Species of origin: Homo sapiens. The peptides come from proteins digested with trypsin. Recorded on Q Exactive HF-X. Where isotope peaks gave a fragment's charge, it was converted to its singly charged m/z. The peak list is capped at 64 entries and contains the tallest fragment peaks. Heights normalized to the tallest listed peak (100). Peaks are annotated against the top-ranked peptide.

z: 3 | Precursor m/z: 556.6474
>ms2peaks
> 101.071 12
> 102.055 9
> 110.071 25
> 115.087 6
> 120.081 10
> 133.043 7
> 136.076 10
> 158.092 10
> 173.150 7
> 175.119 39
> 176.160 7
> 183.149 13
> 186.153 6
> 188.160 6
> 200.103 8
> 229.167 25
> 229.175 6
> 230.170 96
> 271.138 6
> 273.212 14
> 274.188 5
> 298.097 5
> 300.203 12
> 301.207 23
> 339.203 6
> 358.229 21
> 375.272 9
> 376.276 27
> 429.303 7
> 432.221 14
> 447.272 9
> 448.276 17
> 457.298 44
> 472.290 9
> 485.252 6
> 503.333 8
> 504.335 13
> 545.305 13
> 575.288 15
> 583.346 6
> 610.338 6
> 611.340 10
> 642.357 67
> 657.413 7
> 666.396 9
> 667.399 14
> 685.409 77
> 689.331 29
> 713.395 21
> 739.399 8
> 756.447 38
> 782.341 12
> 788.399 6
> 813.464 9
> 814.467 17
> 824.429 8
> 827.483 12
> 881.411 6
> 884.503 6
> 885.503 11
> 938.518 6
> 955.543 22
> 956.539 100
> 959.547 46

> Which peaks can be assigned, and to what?
y1 +R = 175.12 | y3 +QE = 432.22 | y4 +I = 545.31 | y5 +P = 642.36 | y6 +A = 713.40 | b1 +[TMT6plex]-Q = 358.23 | b2 +V = 457.30 | b4 +VE = 685.41 | b5 +A = 756.45 | b6 +A = 827.48 | b7 +Q = 955.54 | y1-NH3 = 158.09 | y7-NH3 = 824.43 | b4-H2O = 667.40 | b7-NH3 = 938.52 | a2 = 429.30 | a4 = 657.41 | int. AAQ = 271.14 | int. PIQ = 339.20 | immonium Q = 101.07 | immonium E = 102.06 | tag ion = 230.17

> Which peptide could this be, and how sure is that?
[TMT6plex]-QVVEAAQAPIQER
Reliability: 0.99
Could also be: -

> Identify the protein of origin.
Ladinin-1 (LAD1, O00515), residues 100 to 112.

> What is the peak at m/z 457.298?
For m/z 457.298, the assignment is b2: the first 2 residues (QV), charge 1+.

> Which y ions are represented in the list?
y1, y3, y4, y5 and y6.

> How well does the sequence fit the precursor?
We calculate m/z 556.6475, so the error is -0.1 ppm.